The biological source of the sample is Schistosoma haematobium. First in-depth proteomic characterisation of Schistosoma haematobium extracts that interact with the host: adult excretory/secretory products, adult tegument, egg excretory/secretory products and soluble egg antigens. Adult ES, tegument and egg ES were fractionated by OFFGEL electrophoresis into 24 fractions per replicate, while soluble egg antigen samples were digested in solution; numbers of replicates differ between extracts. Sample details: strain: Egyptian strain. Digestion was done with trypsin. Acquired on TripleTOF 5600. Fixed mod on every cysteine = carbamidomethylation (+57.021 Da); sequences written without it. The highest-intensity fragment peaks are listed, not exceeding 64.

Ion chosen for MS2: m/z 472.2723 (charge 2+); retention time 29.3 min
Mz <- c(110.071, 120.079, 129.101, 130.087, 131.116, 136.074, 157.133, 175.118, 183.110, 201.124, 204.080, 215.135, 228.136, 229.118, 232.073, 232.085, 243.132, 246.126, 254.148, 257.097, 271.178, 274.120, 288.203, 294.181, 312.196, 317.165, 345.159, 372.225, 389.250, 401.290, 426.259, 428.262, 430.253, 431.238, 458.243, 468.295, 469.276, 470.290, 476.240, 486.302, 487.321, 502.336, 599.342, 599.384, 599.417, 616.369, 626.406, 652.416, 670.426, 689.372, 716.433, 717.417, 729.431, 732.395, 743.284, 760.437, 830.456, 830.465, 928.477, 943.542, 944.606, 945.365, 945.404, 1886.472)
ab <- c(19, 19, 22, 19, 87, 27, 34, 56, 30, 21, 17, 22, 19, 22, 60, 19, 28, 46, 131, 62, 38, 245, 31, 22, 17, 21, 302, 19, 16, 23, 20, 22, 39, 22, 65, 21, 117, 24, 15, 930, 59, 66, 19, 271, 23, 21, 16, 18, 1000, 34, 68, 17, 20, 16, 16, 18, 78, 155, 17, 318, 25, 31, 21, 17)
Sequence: LCAIPTLR
Conf.: 0.99
Also possible: none
PTMs: only the fixed ones
Intensity explained: 72%
Backbone bonds with an ion: 7 of 7
Observed mass: 942.530 Da
Residues the ladder does not order: none
Annotated peaks: 175.12 y1+, 288.20 y2+, 389.25 y3+, 486.30 y4+, 599.38 y5+, 670.43 y6+, 830.46 y7+, 274.12 b2+, 345.16 b3+, 458.24 b4+, 271.18 y2-NH3+, 372.23 y3-NH3+, 468.30 y4-H2O+, 469.28 y4-NH3+, 652.42 y6-H2O+, 246.13 a2+, 317.17 a3+, 943.54 p+, 204.08 int(CA-CO), 232.07 int(CA)